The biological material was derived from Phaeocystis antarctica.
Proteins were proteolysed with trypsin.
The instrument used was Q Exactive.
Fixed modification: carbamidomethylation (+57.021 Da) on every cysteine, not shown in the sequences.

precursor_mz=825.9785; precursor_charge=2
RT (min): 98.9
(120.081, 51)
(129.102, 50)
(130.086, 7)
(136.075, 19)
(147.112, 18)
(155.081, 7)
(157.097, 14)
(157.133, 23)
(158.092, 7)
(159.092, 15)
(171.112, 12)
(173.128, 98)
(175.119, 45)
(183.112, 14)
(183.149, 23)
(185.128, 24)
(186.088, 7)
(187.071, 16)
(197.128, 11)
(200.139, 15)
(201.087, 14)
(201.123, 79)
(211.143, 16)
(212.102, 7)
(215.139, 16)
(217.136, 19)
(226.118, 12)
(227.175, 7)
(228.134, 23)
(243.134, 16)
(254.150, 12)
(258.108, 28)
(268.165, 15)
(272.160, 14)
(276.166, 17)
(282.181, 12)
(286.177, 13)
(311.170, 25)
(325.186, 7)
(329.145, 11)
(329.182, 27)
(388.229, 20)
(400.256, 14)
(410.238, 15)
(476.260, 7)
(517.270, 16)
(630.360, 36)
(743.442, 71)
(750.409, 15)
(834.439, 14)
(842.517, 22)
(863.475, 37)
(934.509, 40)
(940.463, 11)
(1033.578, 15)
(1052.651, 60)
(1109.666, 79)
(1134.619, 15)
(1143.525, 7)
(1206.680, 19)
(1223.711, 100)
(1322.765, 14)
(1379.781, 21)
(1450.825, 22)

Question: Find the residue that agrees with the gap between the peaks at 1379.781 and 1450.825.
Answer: Taking the difference yields 71.044, in agreement with alanine (A), residue mass 71.037.

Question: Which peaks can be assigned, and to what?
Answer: 175.119 (y1+ +R) | 388.229 (y3+ +NV) | 517.270 (y4+ +E) | 630.360 (y5+ +L) | 743.442 (y6+ +I) | 842.517 (y7+ +V) | 1052.651 (y9+ +PL) | 1109.666 (y10+ +G) | 1223.711 (y11+ +N) | 1322.765 (y12+ +V) | 1379.781 (y13+ +G) | 1450.825 (y14+ +A) | 201.123 (b2+ +TV) | 272.160 (b3+ +A) | 329.182 (b4+ +G) | 158.092 (y1-NH3+) | 1206.680 (y11-NH3+) | 183.112 (b2-H2O+) | 254.150 (b3-H2O+) | 311.170 (b4-H2O+) | 410.238 (b5-H2O+) | 173.128 (a2+) | 129.102 (internal-GV-CO) | 155.081 (internal-GP) | 157.097 (internal-GV) | 171.112 (internal-VA) | 183.149 (internal-PL-CO) | 211.143 (internal-PL) | 215.139 (internal-LE-CO) | 227.175 (internal-IL) | 228.134 (internal-VAG) | 243.134 (internal-LE) | 268.165 (internal-GPL)

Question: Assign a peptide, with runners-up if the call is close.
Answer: TVAGVNGPLVILENVR
Estimated confidence: almost certain